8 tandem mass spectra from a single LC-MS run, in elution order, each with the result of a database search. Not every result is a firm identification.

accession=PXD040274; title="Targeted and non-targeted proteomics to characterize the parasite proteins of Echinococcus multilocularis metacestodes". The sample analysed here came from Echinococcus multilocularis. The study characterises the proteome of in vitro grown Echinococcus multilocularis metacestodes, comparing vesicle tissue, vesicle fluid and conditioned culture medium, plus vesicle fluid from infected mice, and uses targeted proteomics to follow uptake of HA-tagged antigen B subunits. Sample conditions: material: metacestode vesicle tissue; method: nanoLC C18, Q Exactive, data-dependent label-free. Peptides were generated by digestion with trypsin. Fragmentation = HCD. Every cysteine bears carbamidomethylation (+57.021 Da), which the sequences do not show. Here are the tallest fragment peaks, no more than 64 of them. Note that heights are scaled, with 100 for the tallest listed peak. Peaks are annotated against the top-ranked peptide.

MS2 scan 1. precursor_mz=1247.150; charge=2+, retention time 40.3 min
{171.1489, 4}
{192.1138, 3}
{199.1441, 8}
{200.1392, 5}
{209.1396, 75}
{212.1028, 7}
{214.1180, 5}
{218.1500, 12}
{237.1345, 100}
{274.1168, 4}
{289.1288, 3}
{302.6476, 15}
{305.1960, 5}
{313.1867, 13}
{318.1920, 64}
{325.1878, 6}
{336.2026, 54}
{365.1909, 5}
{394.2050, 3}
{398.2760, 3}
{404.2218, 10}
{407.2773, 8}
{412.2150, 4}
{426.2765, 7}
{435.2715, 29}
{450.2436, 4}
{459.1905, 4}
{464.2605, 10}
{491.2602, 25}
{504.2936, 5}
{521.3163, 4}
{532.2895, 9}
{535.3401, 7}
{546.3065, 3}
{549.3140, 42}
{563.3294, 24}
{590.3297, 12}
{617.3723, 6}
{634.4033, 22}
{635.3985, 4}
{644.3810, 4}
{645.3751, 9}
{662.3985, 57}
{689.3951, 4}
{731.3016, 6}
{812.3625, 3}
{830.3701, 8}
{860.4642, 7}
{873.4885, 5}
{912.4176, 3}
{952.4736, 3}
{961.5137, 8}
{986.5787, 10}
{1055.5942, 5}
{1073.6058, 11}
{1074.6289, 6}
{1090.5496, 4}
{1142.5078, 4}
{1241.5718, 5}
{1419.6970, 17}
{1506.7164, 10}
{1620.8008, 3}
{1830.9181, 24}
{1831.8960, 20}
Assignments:
- y2 +AK, 218.15
- y4 +SW, 491.26
- y5 +V, 590.33
- y6 +V, 689.40
- y8 +GN, 860.46
- y9 +T, 961.51
- y10 +E, 1090.55
- y13 +PTM, 1419.70
- y14 +S, 1506.72
- y17 +PNL, 1830.92
- b2 +HV, 237.13
- b3 +V, 336.20
- b4 +V, 435.27
- b5 +N, 549.31
- b6 +L, 662.40
- b8 +PN, 873.49
- b9 +L, 986.58
- b10 +S, 1073.61
- y2-H2O, 200.14
- b3-H2O, 318.19
- b5-NH3, 532.29
- b6-H2O, 644.38
- b6-NH3, 645.38
- b10-H2O, 1055.59
- a2, 209.14
- a4, 407.28
- a5, 521.32
- a6, 634.40
- internal-VV-CO, 171.15
- internal-VV, 199.14
- internal-PN, 212.10
- internal-VN, 214.12
- internal-SW, 274.12
- internal-VVN, 313.19
- internal-NLP, 325.19
- internal-PTME, 459.19
Possible identities:
  HVVVNLPNLSPTMETGNVVSWAK as its M+1 isotope 99%

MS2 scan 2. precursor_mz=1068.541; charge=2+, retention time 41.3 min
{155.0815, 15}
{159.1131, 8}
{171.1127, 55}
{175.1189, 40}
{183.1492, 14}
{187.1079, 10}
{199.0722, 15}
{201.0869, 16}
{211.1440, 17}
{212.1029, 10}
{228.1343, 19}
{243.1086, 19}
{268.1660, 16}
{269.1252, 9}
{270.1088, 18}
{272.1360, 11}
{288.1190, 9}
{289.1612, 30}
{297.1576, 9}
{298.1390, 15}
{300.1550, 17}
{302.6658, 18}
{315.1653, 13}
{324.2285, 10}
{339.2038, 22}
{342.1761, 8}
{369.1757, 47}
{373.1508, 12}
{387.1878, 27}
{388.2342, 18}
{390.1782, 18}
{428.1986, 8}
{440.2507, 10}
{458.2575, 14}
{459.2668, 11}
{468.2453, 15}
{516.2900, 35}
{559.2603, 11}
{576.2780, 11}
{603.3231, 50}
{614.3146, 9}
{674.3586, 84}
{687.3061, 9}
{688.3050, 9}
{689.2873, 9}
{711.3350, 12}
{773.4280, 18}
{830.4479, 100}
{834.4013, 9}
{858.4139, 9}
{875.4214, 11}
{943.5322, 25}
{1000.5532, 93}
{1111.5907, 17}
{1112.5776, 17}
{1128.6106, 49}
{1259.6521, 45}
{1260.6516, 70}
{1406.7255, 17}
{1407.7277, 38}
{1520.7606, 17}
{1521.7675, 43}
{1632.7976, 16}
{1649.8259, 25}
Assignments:
- y1 +R, 175.12
- y2 +N, 289.16
- y3 +V, 388.23
- y4 +A, 459.27
- y5 +G, 516.29
- y6 +S, 603.32
- y7 +A, 674.36
- y8 +V, 773.43
- y9 +G, 830.45
- y10 +L, 943.53
- y11 +G, 1000.55
- y12 +Q, 1128.61
- y13 +M, 1259.65
- y14 +F, 1406.73
- y15 +N, 1520.76
- b2 +VA, 171.11
- b3 +E, 300.16
- b4 +S, 387.19
- b6 +VQ, 614.31
- b8 +NF, 875.42
- y2-NH3, 272.14
- y12-NH3, 1111.59
- b4-H2O, 369.18
- b5-H2O, 468.25
- b7-NH3, 711.34
- internal-SV-CO, 159.11
- internal-SV, 187.11
- internal-AE, 201.09
- internal-VQ, 228.13
- internal-QN, 243.11
- internal-AES-H2O, 270.11
- internal-AES, 288.12
- internal-SVQ-H2O, 297.16
- internal-SVQ, 315.17
- internal-VQN, 342.18
- internal-QNF, 390.18
- y13 13C, 1260.65
- y14 13C, 1407.73
- y15 13C, 1521.77
Possible identities:
  VAESVQNFMQGLGVASGAVNR as its M+2 isotope 98%

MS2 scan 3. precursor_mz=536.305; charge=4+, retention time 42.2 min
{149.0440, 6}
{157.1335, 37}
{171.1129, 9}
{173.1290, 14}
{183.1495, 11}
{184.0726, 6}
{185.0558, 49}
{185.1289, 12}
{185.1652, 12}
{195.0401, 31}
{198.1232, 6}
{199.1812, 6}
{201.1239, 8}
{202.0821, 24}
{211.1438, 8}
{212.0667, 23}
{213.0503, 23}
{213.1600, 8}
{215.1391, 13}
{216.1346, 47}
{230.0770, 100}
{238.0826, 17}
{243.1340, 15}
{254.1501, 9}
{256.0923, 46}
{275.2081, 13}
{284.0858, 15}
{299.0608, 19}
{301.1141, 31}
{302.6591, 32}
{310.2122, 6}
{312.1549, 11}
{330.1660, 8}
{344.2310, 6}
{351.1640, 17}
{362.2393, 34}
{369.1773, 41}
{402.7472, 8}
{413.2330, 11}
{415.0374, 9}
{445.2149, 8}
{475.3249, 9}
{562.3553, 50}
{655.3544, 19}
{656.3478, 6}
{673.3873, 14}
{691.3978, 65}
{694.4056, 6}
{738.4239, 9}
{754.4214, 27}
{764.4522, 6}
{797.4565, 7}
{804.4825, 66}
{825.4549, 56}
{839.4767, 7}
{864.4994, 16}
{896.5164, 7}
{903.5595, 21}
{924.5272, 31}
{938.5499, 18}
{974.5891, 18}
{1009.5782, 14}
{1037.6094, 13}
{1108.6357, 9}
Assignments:
- y2 +KK, 275.21
- y3 +S, 362.24
- y4 +I, 475.32
- y5 +S, 562.36
- y6 +E, 691.40
- y7 +L, 804.48
- y7++, 402.75
- y9 +AV, 974.59
- y16++, 864.50
- b2 +DN, 230.08
- b3 +A, 301.11
- y3-H2O, 344.23
- y6-H2O, 673.39
- b2-H2O, 212.07
- b2-NH3, 213.05
- b3-NH3, 284.09
- a2, 202.08
- internal-AL-CO, 157.13
- internal-VA, 171.11
- internal-LS-CO, 173.13
- internal-PI-CO, 183.15
- internal-AL, 185.13
- internal-IV-CO, 185.17
- internal-SK-H2O, 198.12
- internal-LS, 201.12
- internal-PI, 211.14
- internal-IV, 213.16
- internal-LE-CO, 215.14
- internal-SK, 216.13
- internal-LE, 243.13
- internal-PIV, 310.21
- internal-LES-H2O, 312.15
- internal-LES, 330.17
- internal-SNSR, 445.21
Possible identities:
  DNALSNSRPIVAVLESISKK as its M+1 isotope 99%

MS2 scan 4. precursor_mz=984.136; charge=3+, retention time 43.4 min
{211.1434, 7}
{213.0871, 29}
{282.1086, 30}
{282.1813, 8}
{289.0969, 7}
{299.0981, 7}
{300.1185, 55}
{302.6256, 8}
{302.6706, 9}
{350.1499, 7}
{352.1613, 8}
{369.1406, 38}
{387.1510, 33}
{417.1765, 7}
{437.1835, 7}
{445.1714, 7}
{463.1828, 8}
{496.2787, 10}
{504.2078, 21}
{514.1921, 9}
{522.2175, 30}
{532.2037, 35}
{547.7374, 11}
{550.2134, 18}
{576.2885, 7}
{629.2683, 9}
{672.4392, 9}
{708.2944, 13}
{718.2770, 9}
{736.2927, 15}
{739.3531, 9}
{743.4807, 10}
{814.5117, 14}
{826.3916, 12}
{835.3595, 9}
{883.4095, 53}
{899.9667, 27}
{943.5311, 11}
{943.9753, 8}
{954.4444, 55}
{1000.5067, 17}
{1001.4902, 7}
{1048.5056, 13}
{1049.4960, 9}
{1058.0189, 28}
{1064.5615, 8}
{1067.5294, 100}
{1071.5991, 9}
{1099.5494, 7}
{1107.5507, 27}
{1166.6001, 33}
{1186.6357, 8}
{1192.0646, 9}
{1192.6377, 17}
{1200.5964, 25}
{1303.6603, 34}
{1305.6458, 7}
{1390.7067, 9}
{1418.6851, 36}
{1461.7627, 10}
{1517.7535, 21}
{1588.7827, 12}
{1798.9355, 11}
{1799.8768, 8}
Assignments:
- y5, 576.29
- y6 +Y, 739.35
- y7 +S, 826.39
- y8 +G, 883.41
- y9 +A, 954.44
- y10 +L, 1067.53
- y11 +V, 1166.60
- y12 +H, 1303.66
- y13 +D, 1418.69
- y14 +V, 1517.75
- y15 +A, 1588.78
- y17 +PL, 1798.94
- y17++, 899.97
- y19++ +NS, 1000.51
- y20++ +D, 1058.02
- y21++ +V, 1107.55
- y22++ +W, 1200.60
- b3 +SPD, 300.12
- b4 +S, 387.15
- b5 +Y, 550.21
- b6 +W, 736.29
- b7 +V, 835.36
- y20-NH3++, 1049.50
- b3-H2O, 282.11
- b4-H2O, 369.14
- b5-H2O, 532.20
- b6-H2O, 718.28
- a5, 522.22
- a6, 708.29
- internal-PL, 211.14
- internal-PD, 213.09
- internal-PLA, 282.18
- internal-YW, 350.15
- internal-VDH, 352.16
- internal-SYW, 437.18
- internal-PDSY, 463.18
- internal-PLAVD, 496.28
Possible identities:
  SPDSYWVDNSPLAVDHVLAGSYAQAMR as its M+1 isotope 99%

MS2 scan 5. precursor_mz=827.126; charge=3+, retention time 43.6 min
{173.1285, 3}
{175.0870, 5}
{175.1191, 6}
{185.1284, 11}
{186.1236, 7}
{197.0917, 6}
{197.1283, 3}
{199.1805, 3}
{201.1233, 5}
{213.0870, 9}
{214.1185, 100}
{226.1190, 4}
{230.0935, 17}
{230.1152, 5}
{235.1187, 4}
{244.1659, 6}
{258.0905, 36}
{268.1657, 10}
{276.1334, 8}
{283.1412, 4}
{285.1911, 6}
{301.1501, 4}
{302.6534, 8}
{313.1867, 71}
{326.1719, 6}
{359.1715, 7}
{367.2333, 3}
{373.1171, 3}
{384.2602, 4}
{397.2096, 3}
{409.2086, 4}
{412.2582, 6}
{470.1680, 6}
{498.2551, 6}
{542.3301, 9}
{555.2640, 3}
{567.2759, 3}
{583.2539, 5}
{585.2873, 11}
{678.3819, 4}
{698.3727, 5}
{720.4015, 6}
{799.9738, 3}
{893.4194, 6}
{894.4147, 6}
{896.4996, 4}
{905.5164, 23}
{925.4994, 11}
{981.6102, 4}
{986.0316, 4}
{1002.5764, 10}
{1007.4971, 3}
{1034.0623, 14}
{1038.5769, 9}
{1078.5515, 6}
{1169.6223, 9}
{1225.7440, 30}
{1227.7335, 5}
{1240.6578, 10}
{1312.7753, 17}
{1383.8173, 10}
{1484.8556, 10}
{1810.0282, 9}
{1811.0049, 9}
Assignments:
- y6, 542.33
- y10, 981.61
- y12 +PF, 1225.74
- y13 +S, 1312.78
- y14 +A, 1383.82
- y15 +T, 1484.86
- y18 +PDL, 1810.03
- y18++, 905.52
- y20++ +PC, 1034.06
- b2 +VN, 214.12
- b3 +V, 313.19
- b4 +V, 412.26
- y18-H2O++, 896.50
- b2-NH3, 197.09
- a2, 186.12
- a3, 285.19
- a4, 384.26
- internal-LA, 185.13
- internal-VP, 197.13
- internal-PD, 213.09
- internal-PC, 258.09
- internal-PGL, 268.17
- internal-PDL, 326.17
- internal-CPD, 373.12
- internal-PCPD, 470.17
- internal-PDLTA, 498.26
- internal-PCPDL, 583.25
- internal-PDLTAS, 585.29
Possible identities:
  VNVVPCPDLTASPFGLLRPGLAGK as its M+1 isotope 90%

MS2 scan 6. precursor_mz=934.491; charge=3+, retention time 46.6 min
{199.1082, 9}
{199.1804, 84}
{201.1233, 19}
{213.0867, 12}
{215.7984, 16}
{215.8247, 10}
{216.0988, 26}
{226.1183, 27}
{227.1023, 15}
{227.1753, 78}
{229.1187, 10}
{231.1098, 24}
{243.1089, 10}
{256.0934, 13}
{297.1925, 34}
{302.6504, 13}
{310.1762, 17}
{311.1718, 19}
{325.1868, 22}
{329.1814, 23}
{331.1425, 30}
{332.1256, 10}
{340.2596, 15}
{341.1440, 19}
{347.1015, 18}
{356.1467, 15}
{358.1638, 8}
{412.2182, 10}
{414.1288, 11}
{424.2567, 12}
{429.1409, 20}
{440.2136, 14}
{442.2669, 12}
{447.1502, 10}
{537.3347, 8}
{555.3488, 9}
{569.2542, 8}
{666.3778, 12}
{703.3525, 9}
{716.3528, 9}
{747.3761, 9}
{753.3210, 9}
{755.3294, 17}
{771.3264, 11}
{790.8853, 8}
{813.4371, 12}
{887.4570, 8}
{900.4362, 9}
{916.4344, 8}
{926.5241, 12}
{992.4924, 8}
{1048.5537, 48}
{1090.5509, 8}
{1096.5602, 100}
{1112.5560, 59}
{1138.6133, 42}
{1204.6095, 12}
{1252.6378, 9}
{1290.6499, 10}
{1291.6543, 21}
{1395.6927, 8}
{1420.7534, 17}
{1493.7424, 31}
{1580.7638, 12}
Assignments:
- y2 +YK, 310.18
- y5 +KDI, 666.38
- y6 +F, 813.44
- y7 +L, 926.52
- y9 +PD, 1138.61
- y12 +PEE, 1493.74
- y12++, 747.38
- y13 +S, 1580.76
- y13++, 790.89
- b2 +LI, 227.18
- b3 +L, 340.26
- b5 +SQ, 555.35
- y5-NH3++, 325.19
- b5-H2O, 537.33
- b12-NH3, 1290.65
- a2, 199.18
- internal-GQG, 243.11
- internal-LSQ-H2O, 311.17
- internal-LSQ, 329.18
- internal-ILSQ, 442.27
- internal-PDLFKD, 716.35
- b12-NH3 13C, 1291.65
Possible identities:
  LILSQIGQGYFSPEEPDLFKDIYK as its M+1 isotope 90%

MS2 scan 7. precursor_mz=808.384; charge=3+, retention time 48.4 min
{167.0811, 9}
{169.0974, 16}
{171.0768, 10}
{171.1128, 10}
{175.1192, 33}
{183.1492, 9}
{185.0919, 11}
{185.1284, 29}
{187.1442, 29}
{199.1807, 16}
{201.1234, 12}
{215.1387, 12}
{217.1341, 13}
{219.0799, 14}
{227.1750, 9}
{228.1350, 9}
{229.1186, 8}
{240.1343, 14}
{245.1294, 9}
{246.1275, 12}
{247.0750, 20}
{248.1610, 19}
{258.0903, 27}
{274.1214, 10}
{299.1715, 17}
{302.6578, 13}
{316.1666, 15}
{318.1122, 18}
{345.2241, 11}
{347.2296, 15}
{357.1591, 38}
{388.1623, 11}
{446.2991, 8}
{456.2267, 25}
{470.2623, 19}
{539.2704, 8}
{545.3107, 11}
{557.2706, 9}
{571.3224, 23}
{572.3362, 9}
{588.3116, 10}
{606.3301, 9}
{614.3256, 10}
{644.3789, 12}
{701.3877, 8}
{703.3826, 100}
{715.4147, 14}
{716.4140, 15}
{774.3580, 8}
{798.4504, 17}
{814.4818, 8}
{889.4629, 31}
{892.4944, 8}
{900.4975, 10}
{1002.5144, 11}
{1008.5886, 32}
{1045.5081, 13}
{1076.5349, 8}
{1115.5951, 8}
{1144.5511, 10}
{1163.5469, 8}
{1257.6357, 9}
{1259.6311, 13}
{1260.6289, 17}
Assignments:
- y2 +TK, 248.16
- y3 +V, 347.23
- y4 +V, 446.30
- y5 +C, 606.33
- y6 +P, 703.38
- y7 +W, 889.46
- y10 +PSW, 1259.63
- b2 +LA, 185.13
- b3 +N, 299.17
- b6 +PFA, 614.33
- b7 +C, 774.36
- y4-NH3++, 215.14
- y5-H2O, 588.31
- y9-H2O, 1144.55
- internal-PFA, 316.17
- internal-PCV, 357.16
- internal-PCVV, 456.23
- y10 13C, 1260.63
Possible identities:
  LANPFACLNCPSWWPCVVTK as its M+3 isotope 80%
  LANPFACLN[+0.9840]CPSWWPCVVTK as its M+2 isotope 15%

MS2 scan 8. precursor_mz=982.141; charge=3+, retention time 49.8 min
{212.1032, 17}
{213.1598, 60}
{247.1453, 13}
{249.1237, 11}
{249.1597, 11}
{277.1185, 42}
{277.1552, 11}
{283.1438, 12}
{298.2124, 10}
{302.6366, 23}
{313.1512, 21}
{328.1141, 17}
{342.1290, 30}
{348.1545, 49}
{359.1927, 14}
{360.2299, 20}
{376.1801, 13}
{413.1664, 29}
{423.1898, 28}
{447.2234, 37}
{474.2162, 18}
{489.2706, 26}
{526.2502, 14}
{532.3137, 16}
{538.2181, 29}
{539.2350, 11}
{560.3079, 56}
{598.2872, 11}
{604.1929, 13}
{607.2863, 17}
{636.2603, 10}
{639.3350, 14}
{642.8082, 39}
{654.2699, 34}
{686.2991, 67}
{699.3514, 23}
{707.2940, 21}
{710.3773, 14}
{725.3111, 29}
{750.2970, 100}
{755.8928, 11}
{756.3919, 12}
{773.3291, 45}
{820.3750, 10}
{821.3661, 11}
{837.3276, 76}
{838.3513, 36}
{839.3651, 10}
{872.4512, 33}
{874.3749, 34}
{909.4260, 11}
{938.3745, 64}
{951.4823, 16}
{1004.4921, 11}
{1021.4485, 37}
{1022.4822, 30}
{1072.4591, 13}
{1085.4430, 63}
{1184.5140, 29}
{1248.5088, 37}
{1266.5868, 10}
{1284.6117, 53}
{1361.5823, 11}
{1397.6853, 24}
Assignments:
- y3 +M[+15.9949]EK, 423.19
- y4 +D, 538.22
- y6 +PD, 750.30
- y7 +S, 837.33
- y8 +T, 938.37
- y9 +F, 1085.44
- y10 +Y, 1248.51
- y11 +L, 1361.58
- b2 +IV, 213.16
- b3 +F, 360.23
- b4 +E, 489.27
- b5 +A, 560.31
- b8 +PNT, 872.45
- b12, 1284.61
- b13 +I, 1397.69
- y3-CH4SO, 359.19
- y4-CH4SO, 474.22
- y6-CH4SO, 686.30
- y7-CH4SO, 773.33
- y8-CH4SO, 874.37
- y9-CH4SO, 1021.45
- y10-CH4SO, 1184.51
- b12-H2O, 1266.59
- a5, 532.31
- internal-PN, 212.10
- internal-VF, 247.15
- internal-FT, 249.12
- internal-LY-CO, 249.16
- internal-FE, 277.12
- internal-LY, 277.16
- internal-AIL, 298.21
- internal-PNT, 313.15
- internal-PDD, 328.11
- internal-PED, 342.13
- internal-FEA, 348.15
- internal-PEDA, 413.17
- internal-VFEA, 447.22
- internal-PEDAI, 526.25
- internal-PDDM[+15.9949]E, 604.19
- internal-PEDAIL, 639.34
- internal-PNTPED, 654.27
Possible identities:
  IVFEAPNTPEDAILALYFTSPDDM[+15.9949]EK as its M+2 isotope 99%